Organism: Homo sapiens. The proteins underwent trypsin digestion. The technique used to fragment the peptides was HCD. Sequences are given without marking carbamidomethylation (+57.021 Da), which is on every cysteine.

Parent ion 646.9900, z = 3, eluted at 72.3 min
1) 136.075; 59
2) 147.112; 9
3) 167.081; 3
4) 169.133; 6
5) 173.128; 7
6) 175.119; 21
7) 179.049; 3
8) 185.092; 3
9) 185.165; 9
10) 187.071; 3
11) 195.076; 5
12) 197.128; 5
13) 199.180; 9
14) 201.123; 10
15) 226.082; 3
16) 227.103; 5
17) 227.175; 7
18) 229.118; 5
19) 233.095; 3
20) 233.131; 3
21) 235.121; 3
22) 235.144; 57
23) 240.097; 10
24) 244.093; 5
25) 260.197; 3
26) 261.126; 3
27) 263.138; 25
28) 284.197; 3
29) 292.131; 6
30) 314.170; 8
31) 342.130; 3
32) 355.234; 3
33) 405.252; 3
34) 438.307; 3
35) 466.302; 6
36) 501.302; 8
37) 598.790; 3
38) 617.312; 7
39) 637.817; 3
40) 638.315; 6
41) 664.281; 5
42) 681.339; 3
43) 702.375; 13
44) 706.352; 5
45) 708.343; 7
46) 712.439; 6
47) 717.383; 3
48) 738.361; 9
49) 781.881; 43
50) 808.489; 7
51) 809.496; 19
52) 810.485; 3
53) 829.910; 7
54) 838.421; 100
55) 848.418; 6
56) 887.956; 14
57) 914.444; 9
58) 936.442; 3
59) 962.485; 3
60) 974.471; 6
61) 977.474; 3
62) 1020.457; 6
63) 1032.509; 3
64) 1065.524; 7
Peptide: YVLSNQYRPDISPTER selected as M+1
Chance of being right: 90%
Molecular formula: C85H132N24O28 | Monoisotopic mass: 1936.9643 Da | Matched intensity: 62% | Bonds covered: 9 of 15 | Source protein: Afadin (AFDN, P55196) | Protein positions: 644-659 | Observed mass: 1937.948 Da (M+1 peak)
Peak assignments: 136.075 Y immonium, 167.081 internal-SP-H2O, 173.128 internal-LS-CO, 175.119 y1, 185.092 internal-SP, 201.123 internal-LS, 229.118 internal-DI, 235.144 a2, 263.138 b2, 617.312 y10²⁺, 681.339 y11²⁺, 702.375 y6, 738.361 y12²⁺, 781.881 y13²⁺, 829.910 y14-NH3²⁺, 838.421 y14²⁺, 887.956 y15²⁺, 914.444 y8